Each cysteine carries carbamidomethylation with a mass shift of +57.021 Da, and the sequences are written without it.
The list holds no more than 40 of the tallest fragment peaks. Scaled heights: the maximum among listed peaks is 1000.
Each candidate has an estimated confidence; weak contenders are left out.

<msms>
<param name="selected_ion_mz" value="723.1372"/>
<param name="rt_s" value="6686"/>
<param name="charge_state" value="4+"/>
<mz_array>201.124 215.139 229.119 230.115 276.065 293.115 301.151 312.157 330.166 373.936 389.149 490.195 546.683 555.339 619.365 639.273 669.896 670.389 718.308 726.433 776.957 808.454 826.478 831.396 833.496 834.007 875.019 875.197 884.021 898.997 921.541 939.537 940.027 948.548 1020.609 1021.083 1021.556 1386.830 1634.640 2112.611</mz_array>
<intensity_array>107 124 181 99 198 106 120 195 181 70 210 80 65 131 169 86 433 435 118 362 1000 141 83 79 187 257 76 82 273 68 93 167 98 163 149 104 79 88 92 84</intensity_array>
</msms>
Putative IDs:
#1 LDTLCDLYETLTITQAVIFINTR(+10)R(+10) [0.50]
#2 LDTLCDLYETLTITQAVIFLNTR(+10)R(+10) [0.50]
I/L variants: identical fragment masses.
Measured neutral mass: 2888.520 Da
Fragment matches (top candidate): a2 at 201.124 | internal TL at 215.139 | b2 at 229.119 | internal TQ at 230.115 | internal CD at 276.065 | internal YE at 293.115 | internal TQA at 301.151 | b3-H2O at 312.157 | b3 at 330.166 | internal LCD at 389.149 | internal DTLC at 490.195 | y9^2 at 555.339 | y10^2 at 619.365 | y11^2 at 669.896 | b6 at 718.308 | y12^2 at 726.433 | y13^2 at 776.957 | y6 at 826.478 | b7 at 831.396 | y14^2 at 833.496 | y15-H2O^2 at 875.019 | y15^2 at 884.021 | y7-H2O at 921.541 | y16-H2O^2 at 939.537 | y16-NH3^2 at 940.027 | y16^2 at 948.548 | y8-H2O at 1020.609 | y17-H2O^2 at 1021.083 | y17-NH3^2 at 1021.556

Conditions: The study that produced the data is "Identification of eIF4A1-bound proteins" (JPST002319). organism=Homo sapiens. Conditions of this sample: strain: HEK293; material: cells; extract: streptavidin pulldown; silac mix: light naive cells vs heavy SBP-tagged eIF4A1-expressing cells. Protease for the digest: trypsin. The mass spectrometer was Q Exactive.